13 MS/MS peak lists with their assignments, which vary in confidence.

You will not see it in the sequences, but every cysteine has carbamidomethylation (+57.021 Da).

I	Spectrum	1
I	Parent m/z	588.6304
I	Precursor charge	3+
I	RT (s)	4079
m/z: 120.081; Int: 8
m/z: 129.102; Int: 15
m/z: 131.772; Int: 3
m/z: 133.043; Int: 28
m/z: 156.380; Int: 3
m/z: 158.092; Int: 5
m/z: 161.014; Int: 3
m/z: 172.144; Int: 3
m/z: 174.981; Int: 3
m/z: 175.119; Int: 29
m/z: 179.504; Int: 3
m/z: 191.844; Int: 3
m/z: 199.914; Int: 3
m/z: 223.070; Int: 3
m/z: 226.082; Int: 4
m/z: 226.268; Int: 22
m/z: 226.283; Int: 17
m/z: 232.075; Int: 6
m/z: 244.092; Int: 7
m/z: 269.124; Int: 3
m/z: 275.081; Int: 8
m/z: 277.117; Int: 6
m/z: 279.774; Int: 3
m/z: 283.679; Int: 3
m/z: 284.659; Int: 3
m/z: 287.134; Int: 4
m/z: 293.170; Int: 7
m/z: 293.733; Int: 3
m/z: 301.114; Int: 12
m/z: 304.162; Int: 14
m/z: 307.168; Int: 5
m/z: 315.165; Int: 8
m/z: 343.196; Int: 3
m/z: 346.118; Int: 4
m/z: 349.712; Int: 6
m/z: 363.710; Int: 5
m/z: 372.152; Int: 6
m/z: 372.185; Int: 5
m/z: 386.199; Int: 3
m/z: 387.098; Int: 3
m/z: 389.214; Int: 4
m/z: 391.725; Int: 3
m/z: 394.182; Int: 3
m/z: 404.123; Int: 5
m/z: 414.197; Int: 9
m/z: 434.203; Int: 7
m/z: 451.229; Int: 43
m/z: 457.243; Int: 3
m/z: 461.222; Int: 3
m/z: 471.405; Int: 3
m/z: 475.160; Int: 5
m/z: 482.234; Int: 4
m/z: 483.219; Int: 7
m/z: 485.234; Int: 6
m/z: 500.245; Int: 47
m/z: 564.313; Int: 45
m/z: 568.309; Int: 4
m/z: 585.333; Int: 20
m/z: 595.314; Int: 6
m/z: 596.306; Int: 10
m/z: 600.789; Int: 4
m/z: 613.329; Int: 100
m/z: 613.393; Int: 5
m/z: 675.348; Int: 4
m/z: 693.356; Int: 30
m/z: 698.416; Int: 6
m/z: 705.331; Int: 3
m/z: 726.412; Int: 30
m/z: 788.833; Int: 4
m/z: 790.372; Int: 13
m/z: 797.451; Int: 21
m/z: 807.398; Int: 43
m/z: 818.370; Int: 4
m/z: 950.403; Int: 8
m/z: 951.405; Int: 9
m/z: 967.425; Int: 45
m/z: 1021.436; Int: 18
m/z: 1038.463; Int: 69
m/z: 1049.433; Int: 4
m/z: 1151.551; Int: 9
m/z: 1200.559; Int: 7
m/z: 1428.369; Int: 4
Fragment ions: {"y1 +R": 175.119, "y2 +E": 304.162, "y3 +F": 451.229, "y4 +I": 564.313, "y5 +E": 693.356, "y6 +N": 807.398, "y7 +C": 967.425, "y8 +A": 1038.463, "y9 +I": 1151.551, "b3 +KAN(+0.98)": 315.165, "b4 +G": 372.185, "b5 +Q": 500.245, "b6 +I": 613.329, "b6^2": 307.168, "b7 +I": 726.412, "b7^2": 363.710, "b8 +A": 797.451, "b11 +CNE": 1200.559, "b11^2": 600.789, "y1-17": 158.092, "y2-17": 287.134, "y3-17": 434.203, "y5-18": 675.348, "y6-17": 790.372, "y7-17": 950.403, "y8-17": 1021.436, "b5-18": 482.234, "b5-17": 483.219, "b6-18": 595.314, "b6-17": 596.306, "a2": 172.144, "a6": 585.333, "a7": 698.416, "internal-NE-18": 226.082, "internal-AC": 232.075, "internal-NE": 244.092, "internal-CN": 275.081, "internal-FE": 277.117, "internal-N(+0.98)GQ": 301.114, "internal-ACN": 346.118, "internal-AN(+0.98)GQ": 372.152, "internal-CNE": 404.123, "internal-N(+0.98)GQI": 414.197, "internal-ACNE": 475.160, "imm(F)": 120.081, "imm(C(cam))": 133.043, "y7-17 isotope": 951.405}
Top hit: KAN(+0.98)GQIIACNEIFER
Confidence in the match: confident
PTMs: deamidation on N3 | Monoisotopic mass: 1762.8672 Da | Share of listed intensity explained: 83% | Taxon: Chlamydomonas reinhardtii

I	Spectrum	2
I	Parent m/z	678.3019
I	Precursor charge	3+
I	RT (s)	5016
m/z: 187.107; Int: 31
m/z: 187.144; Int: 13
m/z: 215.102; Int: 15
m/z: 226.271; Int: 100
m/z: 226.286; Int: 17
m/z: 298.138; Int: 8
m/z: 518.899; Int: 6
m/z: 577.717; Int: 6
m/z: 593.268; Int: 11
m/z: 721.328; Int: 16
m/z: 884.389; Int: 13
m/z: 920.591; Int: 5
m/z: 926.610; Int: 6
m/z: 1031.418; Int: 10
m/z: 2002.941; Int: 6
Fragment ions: {"y5": 593.268, "y6 +Q": 721.328, "y7 +Y": 884.389, "y8 +M(+15.99)": 1031.418, "b2 +DV": 215.102, "b3-18": 298.138, "a2": 187.107}
Top hit: DVTLN(+0.98)GSVSQM(+15.99)YQEMASR
Confidence in the match: probable
PTMs: deamidation on N5 and oxidation on M11 | Monoisotopic mass: 2031.8878 Da | Share of listed intensity explained: 39% | Taxon: Chlamydomonas reinhardtii

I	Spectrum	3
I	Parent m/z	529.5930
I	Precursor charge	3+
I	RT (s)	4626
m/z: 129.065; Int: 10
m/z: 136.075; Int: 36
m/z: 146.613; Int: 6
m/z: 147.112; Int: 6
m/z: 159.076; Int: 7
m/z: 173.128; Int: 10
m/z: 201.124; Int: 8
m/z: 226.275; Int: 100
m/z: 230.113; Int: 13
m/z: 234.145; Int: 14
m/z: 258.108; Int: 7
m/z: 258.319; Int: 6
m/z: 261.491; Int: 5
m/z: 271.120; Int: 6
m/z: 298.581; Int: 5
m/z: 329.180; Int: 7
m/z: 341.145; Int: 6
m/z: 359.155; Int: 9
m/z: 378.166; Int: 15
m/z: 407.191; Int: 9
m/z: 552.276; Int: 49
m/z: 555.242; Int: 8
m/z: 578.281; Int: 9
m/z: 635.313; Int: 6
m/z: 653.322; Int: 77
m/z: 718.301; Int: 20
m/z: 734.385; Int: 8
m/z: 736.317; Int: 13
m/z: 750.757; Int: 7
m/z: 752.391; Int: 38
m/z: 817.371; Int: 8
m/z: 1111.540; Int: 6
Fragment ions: {"y1 +K": 147.112, "y2 +S": 234.145, "y5 +GAW(+3.99)": 552.276, "y6 +T": 653.322, "y7 +V": 752.391, "b2 +AG": 129.065, "b3 +E": 258.108, "b4 +T": 359.155, "b7 +VDY": 736.317, "y3-17": 407.191, "y6-18": 635.313, "y7-18": 734.385, "y10-18": 1111.540, "b4-18": 341.145, "b6-18": 555.242, "b7-18": 718.301, "b8-18": 817.371, "a3": 230.113, "internal-TG": 159.076, "internal-TV-28": 173.128, "internal-TV": 201.124, "internal-VTGA": 329.180, "internal-VDY": 378.166, "imm(Y)": 136.075}
Top hit: AGETVDYVVTGAW(+3.99)SK
Confidence in the match: probable
PTMs: oxidation to kynurenine on W13 | Monoisotopic mass: 1585.7624 Da | Share of listed intensity explained: 73% | Taxon: Chlamydomonas reinhardtii

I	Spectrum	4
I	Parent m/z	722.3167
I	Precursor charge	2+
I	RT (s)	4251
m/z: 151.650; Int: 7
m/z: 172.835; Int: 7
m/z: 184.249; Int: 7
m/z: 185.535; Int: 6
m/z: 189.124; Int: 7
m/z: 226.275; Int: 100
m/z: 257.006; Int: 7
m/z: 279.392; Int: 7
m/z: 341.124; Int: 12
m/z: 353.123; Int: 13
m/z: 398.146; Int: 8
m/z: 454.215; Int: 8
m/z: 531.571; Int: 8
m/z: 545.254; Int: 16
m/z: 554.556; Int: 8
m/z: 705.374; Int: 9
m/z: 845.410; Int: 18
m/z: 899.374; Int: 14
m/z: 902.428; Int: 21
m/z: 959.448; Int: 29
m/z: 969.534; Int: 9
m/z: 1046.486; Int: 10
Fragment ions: {"y2 +GL": 189.124, "y6": 545.254, "y9 +GSR": 845.410, "y10 +G": 902.428, "y11 +G": 959.448, "y12 +S": 1046.486, "b3 +WN(-17.03)G": 341.124, "b4 +G": 398.146, "b10": 899.374}
Top hit: WN(-17.03)GGSGGGSRPSDGGL
Confidence in the match: unlikely

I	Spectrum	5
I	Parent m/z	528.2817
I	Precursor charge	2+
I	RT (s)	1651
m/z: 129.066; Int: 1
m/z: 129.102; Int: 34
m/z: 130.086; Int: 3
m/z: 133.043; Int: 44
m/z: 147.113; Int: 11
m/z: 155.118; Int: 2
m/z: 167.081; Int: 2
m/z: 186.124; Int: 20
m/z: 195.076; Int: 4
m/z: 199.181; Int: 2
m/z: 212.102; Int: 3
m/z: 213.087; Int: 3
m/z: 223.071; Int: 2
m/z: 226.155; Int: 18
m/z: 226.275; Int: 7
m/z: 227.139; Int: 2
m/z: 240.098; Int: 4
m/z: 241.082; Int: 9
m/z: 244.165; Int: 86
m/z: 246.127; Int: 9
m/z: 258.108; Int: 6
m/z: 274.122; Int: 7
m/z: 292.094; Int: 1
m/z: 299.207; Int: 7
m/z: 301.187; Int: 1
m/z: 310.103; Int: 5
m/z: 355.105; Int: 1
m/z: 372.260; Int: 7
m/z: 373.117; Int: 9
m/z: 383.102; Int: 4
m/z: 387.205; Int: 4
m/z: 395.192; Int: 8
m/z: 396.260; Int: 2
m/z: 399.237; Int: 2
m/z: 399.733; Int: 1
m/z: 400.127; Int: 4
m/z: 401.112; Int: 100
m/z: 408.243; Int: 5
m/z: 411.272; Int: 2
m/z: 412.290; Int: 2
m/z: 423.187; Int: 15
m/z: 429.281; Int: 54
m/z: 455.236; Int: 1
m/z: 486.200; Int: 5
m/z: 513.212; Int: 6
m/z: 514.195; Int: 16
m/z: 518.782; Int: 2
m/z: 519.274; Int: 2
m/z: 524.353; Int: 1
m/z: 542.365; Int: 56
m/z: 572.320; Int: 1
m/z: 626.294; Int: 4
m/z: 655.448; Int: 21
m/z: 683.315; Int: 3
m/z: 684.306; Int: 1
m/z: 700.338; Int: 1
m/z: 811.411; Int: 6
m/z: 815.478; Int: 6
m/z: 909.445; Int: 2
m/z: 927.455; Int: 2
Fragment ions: {"y1 +K": 147.113, "y2 +P": 244.165, "y3 +K": 372.260, "y5 +AV": 542.365, "y8 +FAE(+37.95)": 927.455, "b4": 514.195, "b6 +AV": 684.306, "b8 +KP": 909.445, "b8^2": 455.236, "y1-18": 129.102, "y1-17": 130.086, "y2-18": 226.155, "y2-17": 227.139, "a4": 486.200, "parent-18^2": 519.274, "internal-AVK": 299.207, "internal-AVKP": 396.260}
Top hit: KFAEAVKPK with a calcium ion in place of two protons (+37.947 Da); the site is not settled
Confidence in the match: probable
Taxon: Chlamydomonas reinhardtii

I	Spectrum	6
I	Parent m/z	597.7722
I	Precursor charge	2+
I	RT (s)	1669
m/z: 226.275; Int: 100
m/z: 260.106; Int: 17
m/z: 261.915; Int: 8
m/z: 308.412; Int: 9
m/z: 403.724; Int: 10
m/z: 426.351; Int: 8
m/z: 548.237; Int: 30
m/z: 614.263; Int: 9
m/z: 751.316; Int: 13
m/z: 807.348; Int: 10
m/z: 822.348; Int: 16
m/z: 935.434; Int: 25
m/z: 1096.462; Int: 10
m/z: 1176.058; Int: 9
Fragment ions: {"y5": 614.263, "y6 +H": 751.316, "y7 +A": 822.348, "y8 +L": 935.434, "y9^2 +C": 548.237, "b2 +VC": 260.106}
Top hit: VCLAHGVCEK, carrying a sodium ion in place of a proton (+21.982 Da) at an undetermined site
Confidence in the match: probable
Taxon: Chlamydomonas reinhardtii

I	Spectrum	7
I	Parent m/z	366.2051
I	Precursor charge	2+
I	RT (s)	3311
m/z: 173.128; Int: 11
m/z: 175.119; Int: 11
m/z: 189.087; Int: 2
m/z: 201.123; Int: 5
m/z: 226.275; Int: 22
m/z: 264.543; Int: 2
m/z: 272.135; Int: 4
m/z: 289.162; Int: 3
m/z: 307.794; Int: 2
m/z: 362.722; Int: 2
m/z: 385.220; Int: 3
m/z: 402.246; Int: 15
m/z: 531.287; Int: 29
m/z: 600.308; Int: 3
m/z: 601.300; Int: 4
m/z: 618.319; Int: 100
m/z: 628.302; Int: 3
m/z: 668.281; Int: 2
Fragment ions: {"y1 +R": 175.119, "y3 +GG": 289.162, "y4 +L": 402.246, "y5 +E": 531.287, "y6 +S": 618.319, "b2 +LS": 201.123, "y3-17": 272.135, "y4-17": 385.220, "y6-18": 600.308, "a2": 173.128}
Top hit: LSELGGR
Confidence in the match: confident
PTMs: none | Monoisotopic mass: 730.3974 Da | Share of listed intensity explained: 82% | Taxon: Chlamydomonas reinhardtii

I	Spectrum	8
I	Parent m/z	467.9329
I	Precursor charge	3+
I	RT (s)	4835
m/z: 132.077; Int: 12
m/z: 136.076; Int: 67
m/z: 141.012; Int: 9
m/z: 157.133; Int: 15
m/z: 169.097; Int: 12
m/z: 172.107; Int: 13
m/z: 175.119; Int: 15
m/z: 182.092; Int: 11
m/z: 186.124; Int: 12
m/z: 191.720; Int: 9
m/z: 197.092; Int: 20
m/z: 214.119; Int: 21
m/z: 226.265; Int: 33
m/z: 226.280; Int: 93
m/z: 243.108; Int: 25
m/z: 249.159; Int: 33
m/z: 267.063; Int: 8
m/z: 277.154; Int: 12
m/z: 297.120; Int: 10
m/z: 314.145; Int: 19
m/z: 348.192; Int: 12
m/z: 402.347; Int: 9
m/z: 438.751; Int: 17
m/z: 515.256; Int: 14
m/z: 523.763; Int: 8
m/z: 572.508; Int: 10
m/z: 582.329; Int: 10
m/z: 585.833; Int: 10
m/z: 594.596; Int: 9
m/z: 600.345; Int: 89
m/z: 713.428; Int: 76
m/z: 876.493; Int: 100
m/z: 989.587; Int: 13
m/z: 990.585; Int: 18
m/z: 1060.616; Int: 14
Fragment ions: {"y1 +R": 175.119, "y6": 600.345, "y7 +L": 713.428, "y8 +Y": 876.493, "y8^2": 438.751, "y10 +AI": 1060.616, "b2 +VN": 214.119, "y11-18^2": 585.833, "b2-17": 197.092, "a2": 186.124, "internal-NQ": 243.108, "internal-IY-28": 249.159, "internal-IY": 277.154, "internal-NQA": 314.145, "internal-AIY": 348.192, "imm(Y)": 136.076}
Top hit: VNQAIYLLT(-18.01)TGAR
Confidence in the match: possible
Other possibilities: VNQAIYLLTT(-18.01)GAR (possible)
Positional isomers that this scan does not fully resolve.
Taxon: Chlamydomonas reinhardtii

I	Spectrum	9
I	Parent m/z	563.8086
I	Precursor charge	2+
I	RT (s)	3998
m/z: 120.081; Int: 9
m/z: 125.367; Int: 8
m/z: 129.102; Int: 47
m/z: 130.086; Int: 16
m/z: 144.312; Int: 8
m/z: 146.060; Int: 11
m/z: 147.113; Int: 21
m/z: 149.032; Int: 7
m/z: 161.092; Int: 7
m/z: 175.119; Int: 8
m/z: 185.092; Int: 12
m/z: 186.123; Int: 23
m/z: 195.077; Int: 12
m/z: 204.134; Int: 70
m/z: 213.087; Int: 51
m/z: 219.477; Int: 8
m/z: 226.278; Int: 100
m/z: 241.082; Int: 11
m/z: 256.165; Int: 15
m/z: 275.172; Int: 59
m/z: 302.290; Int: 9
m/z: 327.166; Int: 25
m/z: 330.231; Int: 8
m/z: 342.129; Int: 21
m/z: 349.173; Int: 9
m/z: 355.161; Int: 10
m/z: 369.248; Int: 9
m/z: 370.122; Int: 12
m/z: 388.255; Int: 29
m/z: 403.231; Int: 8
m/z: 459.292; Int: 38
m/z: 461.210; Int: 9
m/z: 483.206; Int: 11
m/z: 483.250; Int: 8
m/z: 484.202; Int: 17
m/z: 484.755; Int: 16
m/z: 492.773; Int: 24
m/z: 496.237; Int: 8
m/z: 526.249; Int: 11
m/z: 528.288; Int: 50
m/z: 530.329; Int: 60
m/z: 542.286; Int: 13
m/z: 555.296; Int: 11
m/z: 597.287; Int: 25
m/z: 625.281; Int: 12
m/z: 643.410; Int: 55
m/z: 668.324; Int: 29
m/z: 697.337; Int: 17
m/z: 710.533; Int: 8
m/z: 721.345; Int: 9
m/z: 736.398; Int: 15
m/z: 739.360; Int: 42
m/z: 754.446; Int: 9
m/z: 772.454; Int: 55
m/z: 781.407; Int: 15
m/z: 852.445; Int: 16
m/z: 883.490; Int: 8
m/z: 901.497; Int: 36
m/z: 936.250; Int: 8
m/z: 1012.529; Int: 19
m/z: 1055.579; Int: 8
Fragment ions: {"y1 +K": 147.113, "y2 +G": 204.134, "y3 +A": 275.172, "y4 +L": 388.255, "y5 +A": 459.292, "y6 +A": 530.329, "y7 +L": 643.410, "y8 +E": 772.454, "y9 +E": 901.497, "y10^2 +T(-18.01)": 492.773, "y11 +A": 1055.579, "y11^2": 528.288, "b4": 355.161, "b5 +E": 484.202, "b6 +L": 597.287, "b7 +A": 668.324, "b8 +A": 739.360, "b9 +L": 852.445, "y1-18": 129.102, "y1-17": 130.086, "y2-18": 186.123, "y8-18": 754.446, "y9-18": 883.490, "b8-18": 721.345, "a4": 327.166, "parent-17^2": 555.296, "internal-T(-18.01)E-28": 185.092, "internal-T(-18.01)E-18": 195.077, "internal-T(-18.01)E": 213.087, "internal-LAA": 256.165, "internal-T(-18.01)EE": 342.129, "internal-LAAL": 369.248}
Top hit: AAT(-18.01)EELAALAGK
Confidence in the match: probable
PTMs: dehydration on T3 | Monoisotopic mass: 1125.6030 Da | Share of listed intensity explained: 70% | Taxon: Chlamydomonas reinhardtii

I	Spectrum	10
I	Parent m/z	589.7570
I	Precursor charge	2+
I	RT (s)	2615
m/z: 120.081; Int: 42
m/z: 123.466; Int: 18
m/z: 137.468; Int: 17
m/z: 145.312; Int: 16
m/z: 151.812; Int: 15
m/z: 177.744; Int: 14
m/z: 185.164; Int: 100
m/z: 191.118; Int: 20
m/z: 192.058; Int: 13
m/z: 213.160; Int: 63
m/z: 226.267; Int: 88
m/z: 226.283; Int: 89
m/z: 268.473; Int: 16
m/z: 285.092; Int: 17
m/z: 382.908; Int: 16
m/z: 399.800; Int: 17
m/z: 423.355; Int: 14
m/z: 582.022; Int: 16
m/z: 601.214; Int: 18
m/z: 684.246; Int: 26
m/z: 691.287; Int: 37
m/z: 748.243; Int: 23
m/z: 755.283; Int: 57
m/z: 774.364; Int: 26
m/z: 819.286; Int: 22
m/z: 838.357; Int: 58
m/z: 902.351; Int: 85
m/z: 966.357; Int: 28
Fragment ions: {"y4": 601.214, "y5 +M(+15.99)": 748.243, "y6 +A": 819.286, "y7 +F": 966.357, "b2 +LV": 213.160, "y5-64": 684.246, "y6-64": 755.283, "y7-64": 902.351, "a2": 185.164, "imm(F)": 120.081}
Top hit: LVFAM(+15.99)MCM(+31.99)K
Confidence in the match: possible
Other possibilities: LVFAM(+15.99)M(+31.99)CMK (unlikely)
Positional isomers that this scan does not fully resolve.
Taxon: Chlamydomonas reinhardtii

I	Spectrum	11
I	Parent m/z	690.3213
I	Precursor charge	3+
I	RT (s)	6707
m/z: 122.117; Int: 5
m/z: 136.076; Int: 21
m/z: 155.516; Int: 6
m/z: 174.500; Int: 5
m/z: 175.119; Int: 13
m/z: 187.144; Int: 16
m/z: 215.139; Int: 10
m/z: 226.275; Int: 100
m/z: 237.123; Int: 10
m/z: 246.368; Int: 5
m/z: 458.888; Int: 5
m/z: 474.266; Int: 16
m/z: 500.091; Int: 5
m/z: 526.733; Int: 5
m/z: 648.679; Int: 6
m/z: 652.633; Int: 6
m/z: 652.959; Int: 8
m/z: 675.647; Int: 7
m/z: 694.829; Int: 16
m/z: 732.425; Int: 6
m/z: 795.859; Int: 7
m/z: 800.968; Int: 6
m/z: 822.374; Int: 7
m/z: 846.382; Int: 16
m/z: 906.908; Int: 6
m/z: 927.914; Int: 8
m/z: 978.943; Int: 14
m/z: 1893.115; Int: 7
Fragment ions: {"y1 +R": 175.119, "y4 +LGE": 474.266, "y11^2": 694.829, "y13^2 +SD": 795.859, "y14^2 +T": 846.382, "y15^2 +Y": 927.914, "b2 +LT": 215.139, "a2": 187.144, "imm(Y)": 136.076}
Top hit: LTYTSDYFPQLLDLGER and a calcium ion in place of two protons (+37.947 Da), position not fixed by the fragments
Confidence in the match: possible

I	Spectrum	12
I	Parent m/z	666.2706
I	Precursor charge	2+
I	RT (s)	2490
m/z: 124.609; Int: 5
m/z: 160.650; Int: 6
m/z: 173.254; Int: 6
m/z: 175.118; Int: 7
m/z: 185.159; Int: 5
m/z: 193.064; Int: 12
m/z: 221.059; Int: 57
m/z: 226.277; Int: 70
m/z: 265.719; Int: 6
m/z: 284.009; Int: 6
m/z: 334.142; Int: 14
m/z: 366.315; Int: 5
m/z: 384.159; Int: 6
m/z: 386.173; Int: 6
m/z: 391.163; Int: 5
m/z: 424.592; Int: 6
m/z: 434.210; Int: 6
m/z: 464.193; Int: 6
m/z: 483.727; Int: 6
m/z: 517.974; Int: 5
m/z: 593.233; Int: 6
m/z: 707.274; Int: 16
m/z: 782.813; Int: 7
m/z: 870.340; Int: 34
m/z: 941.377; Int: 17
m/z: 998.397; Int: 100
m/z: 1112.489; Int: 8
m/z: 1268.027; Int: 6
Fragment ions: {"y1 +R": 175.118, "y3 +EC": 464.193, "y4 +E": 593.233, "y5 +N": 707.274, "y6 +Y": 870.340, "y7 +A": 941.377, "y8 +G": 998.397, "b2 +M(+31.99)G": 221.059, "b3 +I": 334.142, "b4 +G": 391.163, "a2": 193.064}
Top hit: M(+31.99)GIGAYNEECR
Confidence in the match: probable
PTMs: dioxidation on M1 | Monoisotopic mass: 1330.5282 Da | Share of listed intensity explained: 63% | Taxon: Chlamydomonas reinhardtii

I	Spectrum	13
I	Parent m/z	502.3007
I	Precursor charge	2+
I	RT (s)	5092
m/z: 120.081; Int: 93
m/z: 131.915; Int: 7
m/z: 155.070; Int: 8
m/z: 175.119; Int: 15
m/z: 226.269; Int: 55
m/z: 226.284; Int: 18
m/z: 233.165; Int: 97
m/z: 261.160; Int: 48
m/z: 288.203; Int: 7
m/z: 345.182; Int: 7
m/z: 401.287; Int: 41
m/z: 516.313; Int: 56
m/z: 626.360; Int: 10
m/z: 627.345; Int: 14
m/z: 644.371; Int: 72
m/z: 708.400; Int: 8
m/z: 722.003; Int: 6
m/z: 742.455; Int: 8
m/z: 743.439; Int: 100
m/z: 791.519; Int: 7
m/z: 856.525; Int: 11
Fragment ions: {"y1 +R": 175.119, "y2 +L": 288.203, "y3 +I": 401.287, "y4 +N(+0.98)": 516.313, "y5 +Q": 644.371, "y6 +V": 743.439, "y7 +L": 856.525, "b2 +FL": 261.160, "y5-17": 627.345, "a2": 233.165, "imm(F)": 120.081}
Top hit: FLVQN(+0.98)ILR
Confidence in the match: confident
PTMs: deamidation on N5 | Monoisotopic mass: 1002.5862 Da | Share of listed intensity explained: 81% | Taxon: Chlamydomonas reinhardtii

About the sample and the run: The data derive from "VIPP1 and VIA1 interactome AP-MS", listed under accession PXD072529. Species listed for the study: Synechocystis sp. PCC 6803 and Chlamydomonas reinhardtii. Experimental condition: extract: co-immunoprecipitation eluate, in-gel trypsin digest. Cleaved with trypsin. Precursors were fragmented using HCD.